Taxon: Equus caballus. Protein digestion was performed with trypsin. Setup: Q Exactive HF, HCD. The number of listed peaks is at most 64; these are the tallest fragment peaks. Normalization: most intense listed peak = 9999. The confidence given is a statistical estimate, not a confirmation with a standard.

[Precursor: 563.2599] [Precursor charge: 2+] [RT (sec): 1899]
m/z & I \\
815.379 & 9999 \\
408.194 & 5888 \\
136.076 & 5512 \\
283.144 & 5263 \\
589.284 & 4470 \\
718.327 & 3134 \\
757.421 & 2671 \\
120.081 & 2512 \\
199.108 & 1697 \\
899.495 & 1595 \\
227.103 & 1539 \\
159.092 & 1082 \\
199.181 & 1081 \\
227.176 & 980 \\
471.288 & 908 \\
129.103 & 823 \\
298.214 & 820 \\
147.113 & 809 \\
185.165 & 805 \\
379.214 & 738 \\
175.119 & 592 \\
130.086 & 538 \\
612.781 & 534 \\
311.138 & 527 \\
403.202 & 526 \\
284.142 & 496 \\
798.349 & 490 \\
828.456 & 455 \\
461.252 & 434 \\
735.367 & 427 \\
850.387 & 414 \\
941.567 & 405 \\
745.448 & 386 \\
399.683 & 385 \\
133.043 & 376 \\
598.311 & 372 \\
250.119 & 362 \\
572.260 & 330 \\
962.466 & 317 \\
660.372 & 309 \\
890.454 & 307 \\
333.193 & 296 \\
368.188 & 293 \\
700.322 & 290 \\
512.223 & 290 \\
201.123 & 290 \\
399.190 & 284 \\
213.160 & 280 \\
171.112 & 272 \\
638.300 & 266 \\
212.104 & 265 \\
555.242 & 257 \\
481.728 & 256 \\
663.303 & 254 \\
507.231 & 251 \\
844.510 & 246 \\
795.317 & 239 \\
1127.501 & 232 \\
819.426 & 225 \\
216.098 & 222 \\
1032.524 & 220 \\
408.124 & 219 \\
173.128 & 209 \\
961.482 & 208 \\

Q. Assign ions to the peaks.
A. 175.119: y1 +R | 403.202: y3 +NN | 589.284: y4 +W | 718.327: y5 +E | 815.379: y6 +P | 481.728: y7²⁺ +F | 311.138: b2 +YF | 408.194: b3 +P | 572.260: y4-NH3 | 700.322: y5-H2O | 798.349: y6-NH3 | 399.190: y6-H2O²⁺ | 399.683: y6-NH3²⁺ | 283.144: a2 | 199.108: internal-PE-CO | 227.103: internal-PE | 120.081: imm F | 136.076: imm Y | 159.092: imm W

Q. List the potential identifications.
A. YFPEWNNR
Estimated probability: 99%
Apparently also in the isolation window: LLAAPGSVELR (2+, m/z 563.34): 227.176: b2 | 298.214: b3 | 660.372: y6 | 757.421: y7 | 828.456: y8 | 899.495: y9